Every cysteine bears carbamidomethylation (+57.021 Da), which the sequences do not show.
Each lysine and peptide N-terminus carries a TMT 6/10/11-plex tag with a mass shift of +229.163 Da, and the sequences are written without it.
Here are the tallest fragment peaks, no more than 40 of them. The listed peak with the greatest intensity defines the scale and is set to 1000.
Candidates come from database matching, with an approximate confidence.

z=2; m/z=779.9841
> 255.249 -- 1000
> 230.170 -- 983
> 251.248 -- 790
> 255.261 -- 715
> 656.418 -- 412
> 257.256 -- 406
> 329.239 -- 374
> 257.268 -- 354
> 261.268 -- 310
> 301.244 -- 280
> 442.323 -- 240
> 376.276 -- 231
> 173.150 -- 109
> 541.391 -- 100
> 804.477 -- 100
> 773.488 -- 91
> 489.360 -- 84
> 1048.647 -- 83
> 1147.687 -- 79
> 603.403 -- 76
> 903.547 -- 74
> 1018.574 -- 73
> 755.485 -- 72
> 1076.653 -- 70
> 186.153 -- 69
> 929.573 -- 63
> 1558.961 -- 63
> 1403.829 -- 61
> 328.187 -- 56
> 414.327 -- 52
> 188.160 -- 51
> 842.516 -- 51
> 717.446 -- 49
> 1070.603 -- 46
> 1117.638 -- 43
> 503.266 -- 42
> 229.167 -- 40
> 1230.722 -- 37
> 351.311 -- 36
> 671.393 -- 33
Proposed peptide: VLVDVSNNLK
Reliability: very strong, 99%
Formula: C64[13C]8H125N15[15N]2O20 | Calculated monoisotopic mass: 1557.9496 Da | Precursor error: +2.6 ppm | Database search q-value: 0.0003 | Protein's organism: Cyprinodon variegatus | Observed mass: 1557.954 Da | Residues the ladder does not order: none
Matched peaks: intact tag (230.170) | a1 (301.244) | internal-LVD (328.187) | b1 (329.239) | y1 (376.276) | a2 (414.327) | b2 (442.323) | y2 (489.360) | b3 (541.391) | y3 (603.403) | b4 (656.418) | y4 (717.446) | b5 (755.485) | y5 (804.477) | b6 (842.516) | y6 (903.547) | y7 (1018.574) | b8 (1070.603) | y8 (1117.638) | y9 (1230.722) | p (1558.961)

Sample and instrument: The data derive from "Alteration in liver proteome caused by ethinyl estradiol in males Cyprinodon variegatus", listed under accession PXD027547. This one is from Cyprinodon variegatus. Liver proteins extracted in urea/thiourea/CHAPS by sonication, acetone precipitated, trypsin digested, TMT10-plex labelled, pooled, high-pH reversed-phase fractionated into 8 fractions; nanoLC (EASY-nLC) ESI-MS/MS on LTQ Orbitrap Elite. Sample details: run type: fraction series; material: liver; sex: male; TMT mix: 5 ethinyl estradiol 100 ng/L pools and 5 solvent control (DMSO) pools; time: 7 days exposure. Digestion: trypsin. Acquisition was done on LTQ Orbitrap Elite.